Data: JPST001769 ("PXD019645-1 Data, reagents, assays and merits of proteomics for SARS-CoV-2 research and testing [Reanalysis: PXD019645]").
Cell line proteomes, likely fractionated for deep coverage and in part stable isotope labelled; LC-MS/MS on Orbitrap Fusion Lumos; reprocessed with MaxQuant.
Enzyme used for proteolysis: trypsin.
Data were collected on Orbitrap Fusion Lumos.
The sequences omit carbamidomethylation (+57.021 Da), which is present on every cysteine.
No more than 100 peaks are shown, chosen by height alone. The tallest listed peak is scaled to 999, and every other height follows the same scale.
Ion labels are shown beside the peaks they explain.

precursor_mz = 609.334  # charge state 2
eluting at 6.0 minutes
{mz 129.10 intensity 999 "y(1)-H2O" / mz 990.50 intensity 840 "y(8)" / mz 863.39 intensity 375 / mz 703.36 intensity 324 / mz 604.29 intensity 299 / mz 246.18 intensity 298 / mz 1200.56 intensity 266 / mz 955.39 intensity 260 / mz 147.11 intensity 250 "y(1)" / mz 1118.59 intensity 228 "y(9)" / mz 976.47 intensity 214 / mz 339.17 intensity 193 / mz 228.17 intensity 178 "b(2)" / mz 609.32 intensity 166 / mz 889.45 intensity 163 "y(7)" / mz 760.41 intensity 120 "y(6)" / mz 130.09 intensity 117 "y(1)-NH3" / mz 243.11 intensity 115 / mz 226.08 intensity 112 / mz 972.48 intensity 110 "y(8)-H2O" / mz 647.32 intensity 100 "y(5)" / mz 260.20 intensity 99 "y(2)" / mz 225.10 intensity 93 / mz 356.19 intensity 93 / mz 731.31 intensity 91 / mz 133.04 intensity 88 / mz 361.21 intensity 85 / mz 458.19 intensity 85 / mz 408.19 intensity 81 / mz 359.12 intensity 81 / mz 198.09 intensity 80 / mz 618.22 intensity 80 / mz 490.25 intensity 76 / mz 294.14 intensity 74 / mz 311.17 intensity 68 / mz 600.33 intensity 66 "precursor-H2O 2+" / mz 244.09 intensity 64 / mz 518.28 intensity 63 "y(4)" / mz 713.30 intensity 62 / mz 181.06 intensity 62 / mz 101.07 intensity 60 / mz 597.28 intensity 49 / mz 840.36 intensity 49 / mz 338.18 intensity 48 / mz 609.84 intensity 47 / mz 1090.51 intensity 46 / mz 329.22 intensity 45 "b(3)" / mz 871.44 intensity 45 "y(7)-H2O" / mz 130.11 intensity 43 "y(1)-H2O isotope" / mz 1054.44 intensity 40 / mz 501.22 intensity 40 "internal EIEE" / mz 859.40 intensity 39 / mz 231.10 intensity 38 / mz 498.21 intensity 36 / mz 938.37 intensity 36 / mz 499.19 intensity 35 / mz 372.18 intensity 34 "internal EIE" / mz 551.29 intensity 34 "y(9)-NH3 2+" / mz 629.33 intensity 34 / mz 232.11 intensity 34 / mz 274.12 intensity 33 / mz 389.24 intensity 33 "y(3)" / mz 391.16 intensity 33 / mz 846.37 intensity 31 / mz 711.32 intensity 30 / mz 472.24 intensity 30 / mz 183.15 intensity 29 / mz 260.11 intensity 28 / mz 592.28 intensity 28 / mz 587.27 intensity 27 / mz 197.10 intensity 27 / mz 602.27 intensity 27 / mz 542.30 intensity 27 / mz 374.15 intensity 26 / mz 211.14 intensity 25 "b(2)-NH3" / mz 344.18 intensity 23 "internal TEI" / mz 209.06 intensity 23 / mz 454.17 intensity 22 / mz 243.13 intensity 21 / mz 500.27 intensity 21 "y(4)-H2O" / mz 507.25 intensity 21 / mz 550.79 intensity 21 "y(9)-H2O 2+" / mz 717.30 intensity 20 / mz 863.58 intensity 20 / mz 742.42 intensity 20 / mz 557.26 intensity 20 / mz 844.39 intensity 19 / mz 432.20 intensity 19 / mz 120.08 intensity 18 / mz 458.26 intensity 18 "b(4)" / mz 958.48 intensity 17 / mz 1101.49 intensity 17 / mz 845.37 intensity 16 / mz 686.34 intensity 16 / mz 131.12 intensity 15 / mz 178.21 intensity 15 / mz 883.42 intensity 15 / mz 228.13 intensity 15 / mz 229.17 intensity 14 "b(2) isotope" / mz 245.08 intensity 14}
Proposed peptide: VKTEIEEELK
Confidence: 99%
Modifications: none | Calculated mass: 1216.6551 Da | Bonds covered: 9 of 9 | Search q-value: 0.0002 | Measured neutral mass: 1216.653 Da
Probably co-isolated: QNLCVNEDVK (2+), giving 243.11 is b(2); 246.18 is y(2); 356.19 is b(3); 361.21 is y(3); 490.25 is y(4); 604.29 is y(5); 703.36 is y(6); 863.39 is y(7); 976.47 is y(8); 1090.51 is y(9)